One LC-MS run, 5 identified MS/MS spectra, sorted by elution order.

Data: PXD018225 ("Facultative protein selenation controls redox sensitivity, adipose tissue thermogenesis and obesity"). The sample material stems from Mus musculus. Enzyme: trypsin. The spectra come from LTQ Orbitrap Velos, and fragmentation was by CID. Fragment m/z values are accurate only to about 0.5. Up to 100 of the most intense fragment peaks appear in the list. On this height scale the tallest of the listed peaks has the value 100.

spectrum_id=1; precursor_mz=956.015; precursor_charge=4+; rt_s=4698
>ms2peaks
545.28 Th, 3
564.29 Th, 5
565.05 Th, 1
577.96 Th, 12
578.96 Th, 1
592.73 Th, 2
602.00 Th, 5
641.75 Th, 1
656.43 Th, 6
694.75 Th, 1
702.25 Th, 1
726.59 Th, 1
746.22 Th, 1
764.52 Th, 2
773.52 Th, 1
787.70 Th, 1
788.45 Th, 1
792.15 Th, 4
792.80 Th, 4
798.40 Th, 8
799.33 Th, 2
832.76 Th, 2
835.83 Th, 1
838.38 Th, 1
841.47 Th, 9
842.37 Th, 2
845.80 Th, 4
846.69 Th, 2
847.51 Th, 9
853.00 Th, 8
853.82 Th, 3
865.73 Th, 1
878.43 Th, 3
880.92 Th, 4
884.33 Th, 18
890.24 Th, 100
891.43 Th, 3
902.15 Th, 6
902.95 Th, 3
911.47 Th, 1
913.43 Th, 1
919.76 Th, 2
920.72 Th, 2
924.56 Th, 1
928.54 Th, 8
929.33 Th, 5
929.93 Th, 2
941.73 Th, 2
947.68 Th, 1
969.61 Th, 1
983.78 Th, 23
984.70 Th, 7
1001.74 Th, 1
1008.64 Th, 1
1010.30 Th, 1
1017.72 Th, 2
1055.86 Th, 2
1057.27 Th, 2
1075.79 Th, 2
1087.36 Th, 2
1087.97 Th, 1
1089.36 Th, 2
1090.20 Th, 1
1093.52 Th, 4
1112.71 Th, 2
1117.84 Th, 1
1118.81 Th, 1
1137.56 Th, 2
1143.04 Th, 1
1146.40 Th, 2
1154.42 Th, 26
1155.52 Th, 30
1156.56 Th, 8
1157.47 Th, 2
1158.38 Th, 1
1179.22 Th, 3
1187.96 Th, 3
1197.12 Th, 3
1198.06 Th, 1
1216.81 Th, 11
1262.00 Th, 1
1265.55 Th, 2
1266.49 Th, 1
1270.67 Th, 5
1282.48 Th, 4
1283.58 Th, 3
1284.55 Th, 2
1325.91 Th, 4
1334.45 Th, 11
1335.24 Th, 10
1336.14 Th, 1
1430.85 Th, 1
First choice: [TMT6plex]-SIGIQK[TMT6plex]PVGHVDIYPNGGTFQPGC[Nethylmaleimide]NIGEAIR
Conf.: 0.99
Protein's organism: Mus musculus
Matched peaks: {"b21^3": 890.24, "y10": 1154.42, "b14^2": 983.78, "y10^2": 577.96, "b30^3": 1216.81, "b21^2": 1334.45, "y23^3 or b20^3": 847.51, "y17^2": 928.54, "b13^2": 902.15, "y11": 1282.48, "y11 isotope": 1283.58, "y5": 545.28, "b16^2": 1089.36}

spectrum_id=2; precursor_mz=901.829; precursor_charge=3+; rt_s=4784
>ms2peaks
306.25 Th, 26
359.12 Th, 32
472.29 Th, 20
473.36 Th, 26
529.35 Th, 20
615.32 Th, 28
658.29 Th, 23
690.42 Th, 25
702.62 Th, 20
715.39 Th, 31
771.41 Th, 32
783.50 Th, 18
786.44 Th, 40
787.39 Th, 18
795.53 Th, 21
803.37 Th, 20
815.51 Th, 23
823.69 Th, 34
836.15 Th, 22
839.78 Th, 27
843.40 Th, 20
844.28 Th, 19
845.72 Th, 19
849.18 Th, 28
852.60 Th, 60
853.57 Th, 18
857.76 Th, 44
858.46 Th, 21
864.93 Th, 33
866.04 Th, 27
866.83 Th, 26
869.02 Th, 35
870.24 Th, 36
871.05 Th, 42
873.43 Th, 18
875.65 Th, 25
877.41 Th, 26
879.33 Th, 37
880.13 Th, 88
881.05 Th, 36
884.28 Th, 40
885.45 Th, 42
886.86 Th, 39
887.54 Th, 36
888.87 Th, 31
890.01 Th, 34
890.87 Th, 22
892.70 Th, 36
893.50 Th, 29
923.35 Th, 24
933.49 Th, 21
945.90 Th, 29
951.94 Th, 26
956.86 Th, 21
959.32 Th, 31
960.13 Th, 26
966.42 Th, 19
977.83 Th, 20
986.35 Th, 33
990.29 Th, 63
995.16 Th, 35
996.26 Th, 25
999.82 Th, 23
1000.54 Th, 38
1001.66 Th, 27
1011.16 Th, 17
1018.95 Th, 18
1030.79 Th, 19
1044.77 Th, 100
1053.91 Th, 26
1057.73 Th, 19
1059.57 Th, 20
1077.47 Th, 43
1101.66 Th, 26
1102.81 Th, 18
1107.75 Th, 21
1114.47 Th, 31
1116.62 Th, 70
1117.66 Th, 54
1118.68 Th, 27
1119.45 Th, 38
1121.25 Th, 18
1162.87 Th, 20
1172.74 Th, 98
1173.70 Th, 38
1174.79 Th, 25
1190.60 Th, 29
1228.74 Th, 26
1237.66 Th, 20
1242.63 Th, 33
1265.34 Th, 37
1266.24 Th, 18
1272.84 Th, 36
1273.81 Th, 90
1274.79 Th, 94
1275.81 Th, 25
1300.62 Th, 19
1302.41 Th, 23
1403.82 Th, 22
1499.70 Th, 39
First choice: [TMT6plex]-EIGWADVGGWTGQGGSILGTK[TMT6plex]R
Conf.: 0.98
Protein's organism: Mus musculus
Matched peaks: {"y20^2": 1116.62, "y15^2": 852.60, "b16-18^2": 885.45, "b5": 786.44, "b7": 1000.54, "b21^2": 1265.34, "y18^2": 995.16, "b1": 359.12, "b4": 715.39, "b9": 1114.47, "b7 isotope": 1001.66, "y10-17": 1228.74, "y4": 690.42, "y12": 1403.82, "y13^2": 795.53, "b2": 472.29, "b3": 529.35, "y12^2": 702.62, "y5": 803.37, "b10": 1300.62, "b8": 1057.73, "b5 isotope": 787.39}

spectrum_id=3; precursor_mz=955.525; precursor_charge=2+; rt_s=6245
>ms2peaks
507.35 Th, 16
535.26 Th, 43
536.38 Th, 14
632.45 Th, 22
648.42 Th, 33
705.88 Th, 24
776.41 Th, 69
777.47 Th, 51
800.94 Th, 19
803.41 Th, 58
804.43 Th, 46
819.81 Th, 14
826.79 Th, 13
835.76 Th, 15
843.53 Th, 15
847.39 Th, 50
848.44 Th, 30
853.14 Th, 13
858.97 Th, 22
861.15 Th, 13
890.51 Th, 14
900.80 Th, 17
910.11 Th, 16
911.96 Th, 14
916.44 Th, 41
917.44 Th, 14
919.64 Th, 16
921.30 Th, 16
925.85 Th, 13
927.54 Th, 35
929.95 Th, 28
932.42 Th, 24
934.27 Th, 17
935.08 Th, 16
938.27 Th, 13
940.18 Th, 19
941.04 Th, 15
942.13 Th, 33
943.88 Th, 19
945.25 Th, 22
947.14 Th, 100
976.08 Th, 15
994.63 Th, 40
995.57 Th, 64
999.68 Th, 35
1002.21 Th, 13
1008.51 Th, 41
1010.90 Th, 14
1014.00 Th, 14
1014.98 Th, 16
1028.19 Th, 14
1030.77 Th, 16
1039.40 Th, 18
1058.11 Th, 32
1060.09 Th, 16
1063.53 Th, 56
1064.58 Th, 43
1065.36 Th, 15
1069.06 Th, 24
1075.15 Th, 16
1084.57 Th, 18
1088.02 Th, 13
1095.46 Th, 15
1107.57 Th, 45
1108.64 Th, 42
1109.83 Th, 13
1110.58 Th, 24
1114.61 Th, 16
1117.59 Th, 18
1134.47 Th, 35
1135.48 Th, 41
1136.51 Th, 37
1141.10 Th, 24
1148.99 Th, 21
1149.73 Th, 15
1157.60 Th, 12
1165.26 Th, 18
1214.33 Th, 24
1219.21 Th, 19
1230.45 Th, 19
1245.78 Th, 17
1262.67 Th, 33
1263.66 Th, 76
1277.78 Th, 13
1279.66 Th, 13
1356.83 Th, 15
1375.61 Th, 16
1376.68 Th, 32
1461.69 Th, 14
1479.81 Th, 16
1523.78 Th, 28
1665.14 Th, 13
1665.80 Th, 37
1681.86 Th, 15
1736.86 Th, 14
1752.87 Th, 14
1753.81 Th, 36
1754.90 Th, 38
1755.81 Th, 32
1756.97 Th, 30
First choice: [TMT6plex]-SAFLQAFLGNSLGEAR
Conf.: 0.99
Matched peaks: {"b5": 776.41, "y8": 803.41, "y10": 1063.53, "b6": 847.39, "b8": 1107.57, "y10 isotope": 1064.58, "b3": 535.26, "y9": 916.44, "b7": 994.63, "y11": 1134.47, "b4": 648.42, "y12": 1262.67, "b6 isotope": 848.44, "y13": 1375.61, "a3": 507.35, "b12-17": 1461.69, "y9 isotope": 917.44, "b3 isotope": 536.38}

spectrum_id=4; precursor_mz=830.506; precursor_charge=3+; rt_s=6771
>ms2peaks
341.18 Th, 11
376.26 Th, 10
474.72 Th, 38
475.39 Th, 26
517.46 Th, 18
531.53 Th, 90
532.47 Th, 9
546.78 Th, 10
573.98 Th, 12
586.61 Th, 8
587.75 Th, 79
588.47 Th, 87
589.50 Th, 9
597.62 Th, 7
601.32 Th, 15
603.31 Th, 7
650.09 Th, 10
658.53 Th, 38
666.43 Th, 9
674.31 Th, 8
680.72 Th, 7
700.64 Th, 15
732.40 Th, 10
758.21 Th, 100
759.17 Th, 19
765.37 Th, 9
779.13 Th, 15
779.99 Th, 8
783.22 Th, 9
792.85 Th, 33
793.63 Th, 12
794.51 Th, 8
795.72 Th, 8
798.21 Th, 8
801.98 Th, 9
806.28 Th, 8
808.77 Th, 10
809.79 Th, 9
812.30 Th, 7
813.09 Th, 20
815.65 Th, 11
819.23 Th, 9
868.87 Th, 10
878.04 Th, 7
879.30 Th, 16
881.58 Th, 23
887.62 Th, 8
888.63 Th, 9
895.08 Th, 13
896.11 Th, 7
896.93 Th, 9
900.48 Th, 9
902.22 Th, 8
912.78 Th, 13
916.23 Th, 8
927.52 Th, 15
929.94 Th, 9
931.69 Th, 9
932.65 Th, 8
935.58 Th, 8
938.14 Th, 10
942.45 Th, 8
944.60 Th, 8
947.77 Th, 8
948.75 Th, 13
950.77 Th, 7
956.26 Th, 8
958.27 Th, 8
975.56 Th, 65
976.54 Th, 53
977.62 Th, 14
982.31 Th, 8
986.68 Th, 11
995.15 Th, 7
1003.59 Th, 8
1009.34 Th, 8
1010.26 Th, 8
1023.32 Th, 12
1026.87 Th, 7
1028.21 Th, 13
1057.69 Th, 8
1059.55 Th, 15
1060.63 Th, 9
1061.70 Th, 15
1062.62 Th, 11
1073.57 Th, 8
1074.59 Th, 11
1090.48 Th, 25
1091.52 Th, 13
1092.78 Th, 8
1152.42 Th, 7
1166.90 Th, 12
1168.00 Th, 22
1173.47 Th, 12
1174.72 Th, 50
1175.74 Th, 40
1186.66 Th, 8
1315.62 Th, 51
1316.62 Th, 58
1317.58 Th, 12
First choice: [TMT6plex]-FK[TMT6plex]ITIIPQDPVLFSGSLR
Conf.: 0.99
Protein's organism: Mus musculus
Matched peaks: {"b9^2": 758.21, "b5^2": 531.53, "b6^2": 587.75, "y9": 975.56, "y12": 1315.62, "b6": 1174.72, "b6 isotope": 1175.74, "y12^2": 658.53, "b4^2": 474.72, "y10": 1090.48, "b5": 1061.70, "b12^2": 912.78, "y10 isotope": 1091.52, "b5 isotope": 1062.62, "y6": 666.43, "b16-18^2": 1092.78}

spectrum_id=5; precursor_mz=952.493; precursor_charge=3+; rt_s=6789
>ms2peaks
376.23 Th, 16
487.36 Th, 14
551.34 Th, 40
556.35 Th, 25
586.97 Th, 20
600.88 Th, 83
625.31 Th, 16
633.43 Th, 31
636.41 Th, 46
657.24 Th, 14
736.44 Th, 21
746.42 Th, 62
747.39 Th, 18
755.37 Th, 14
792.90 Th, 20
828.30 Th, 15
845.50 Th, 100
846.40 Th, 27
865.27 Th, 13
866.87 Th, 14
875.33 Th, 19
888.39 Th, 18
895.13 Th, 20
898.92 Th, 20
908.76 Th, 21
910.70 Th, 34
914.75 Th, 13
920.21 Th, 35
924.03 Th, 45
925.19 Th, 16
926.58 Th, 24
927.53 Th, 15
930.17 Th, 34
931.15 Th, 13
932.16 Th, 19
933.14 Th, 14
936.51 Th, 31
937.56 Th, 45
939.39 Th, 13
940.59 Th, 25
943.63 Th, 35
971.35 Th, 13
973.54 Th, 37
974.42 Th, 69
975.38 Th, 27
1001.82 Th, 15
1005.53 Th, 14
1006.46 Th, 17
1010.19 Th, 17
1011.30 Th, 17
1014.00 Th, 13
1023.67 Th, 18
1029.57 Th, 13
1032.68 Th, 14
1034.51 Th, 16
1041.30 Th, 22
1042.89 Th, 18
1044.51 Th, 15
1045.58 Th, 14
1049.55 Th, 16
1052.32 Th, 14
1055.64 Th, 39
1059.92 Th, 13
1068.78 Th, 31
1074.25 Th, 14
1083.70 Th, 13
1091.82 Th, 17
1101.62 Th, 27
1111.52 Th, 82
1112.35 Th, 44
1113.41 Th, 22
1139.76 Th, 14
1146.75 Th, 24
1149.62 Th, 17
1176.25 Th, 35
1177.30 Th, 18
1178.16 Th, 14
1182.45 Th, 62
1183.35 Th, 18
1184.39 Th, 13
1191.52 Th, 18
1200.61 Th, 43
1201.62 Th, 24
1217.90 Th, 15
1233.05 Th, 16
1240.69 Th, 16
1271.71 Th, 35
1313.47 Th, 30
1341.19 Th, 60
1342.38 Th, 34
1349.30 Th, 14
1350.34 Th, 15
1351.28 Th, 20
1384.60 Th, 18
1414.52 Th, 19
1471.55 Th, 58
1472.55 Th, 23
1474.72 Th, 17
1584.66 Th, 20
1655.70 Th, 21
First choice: [TMT6plex]-FQQLVQQVALGTMAHC[Nethylmaleimide]QNLTDR
Conf.: 0.99
Protein's organism: Mus musculus
Matched peaks: {"b5": 845.50, "y8": 1111.52, "y7": 974.42, "b4 or y6": 746.42, "y9": 1182.45, "b21^2": 1341.19, "y12": 1471.55, "y8 isotope": 1112.35, "b8": 1200.61, "y18^2 or b16^2": 1055.64, "b6": 973.54, "b9": 1271.71, "y20^2": 1176.25, "b3": 633.43, "y10": 1313.47, "b7": 1101.62, "y7 isotope": 975.38, "b5 isotope": 846.40, "y8^2": 556.35, "b8 isotope": 1201.62, "y12 isotope": 1472.55, "y14": 1655.70, "y12^2": 736.44, "y13^2": 792.90, "y13": 1584.66, "y11": 1414.52, "y9 isotope": 1183.35, "y17^2": 1006.46, "b19^2": 1233.05, "y10^2": 657.24}